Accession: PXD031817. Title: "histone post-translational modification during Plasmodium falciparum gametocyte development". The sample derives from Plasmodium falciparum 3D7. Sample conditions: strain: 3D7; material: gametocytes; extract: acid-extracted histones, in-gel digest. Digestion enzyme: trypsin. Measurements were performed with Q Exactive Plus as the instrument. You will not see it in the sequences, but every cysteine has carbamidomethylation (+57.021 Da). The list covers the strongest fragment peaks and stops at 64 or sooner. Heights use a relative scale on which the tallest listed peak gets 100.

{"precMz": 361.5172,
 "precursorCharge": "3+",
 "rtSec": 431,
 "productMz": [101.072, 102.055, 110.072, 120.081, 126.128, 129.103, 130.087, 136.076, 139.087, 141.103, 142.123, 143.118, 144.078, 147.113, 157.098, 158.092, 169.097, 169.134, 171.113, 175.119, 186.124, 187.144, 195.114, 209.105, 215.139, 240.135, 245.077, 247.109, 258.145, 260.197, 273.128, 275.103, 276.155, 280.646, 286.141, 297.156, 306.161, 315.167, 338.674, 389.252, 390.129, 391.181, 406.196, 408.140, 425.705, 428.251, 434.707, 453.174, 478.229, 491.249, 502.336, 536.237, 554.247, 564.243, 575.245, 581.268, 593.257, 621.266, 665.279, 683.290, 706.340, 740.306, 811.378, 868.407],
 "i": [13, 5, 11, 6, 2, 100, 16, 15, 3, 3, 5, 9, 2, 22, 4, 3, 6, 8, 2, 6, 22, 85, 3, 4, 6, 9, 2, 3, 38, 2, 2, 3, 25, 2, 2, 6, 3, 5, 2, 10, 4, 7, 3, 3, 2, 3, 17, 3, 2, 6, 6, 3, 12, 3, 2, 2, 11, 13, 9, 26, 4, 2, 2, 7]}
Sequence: TLGKEYDEK
Confidence: secure
Modifications: none; Chemical formula: C47H75N11O18; Mass error: +0.6 ppm; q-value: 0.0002; Organism: Plasmodium falciparum; Residues the ladder does not order: none
Assigned peaks:
- y1-H2O, 129.103
- a2, 187.144
- y2-H2O, 258.145
- y5, 683.290
- y2, 276.155
- y1, 147.113
- internal GK, 186.124
- y7++, 434.707
- y1-NH3, 130.087
- imm(Y), 136.076
- y4, 554.247
- internal LG-CO, 143.118
- y5-H2O, 665.279
- y7, 868.407
- y3, 391.181
- y8++, 491.249
- internal GKE-H2O, 297.156
- b2, 215.139
- internal GKE, 315.167
- imm(E), 102.055
- internal EYD-H2O, 390.129
- y6++, 406.196
- internal EYD, 408.140
- y4-H2O, 536.237
- internal LGKE, 428.251
- internal DE, 245.077
- internal GKEY, 478.229
- y6, 811.378
- y7-H2O++, 425.705
- internal LG, 171.113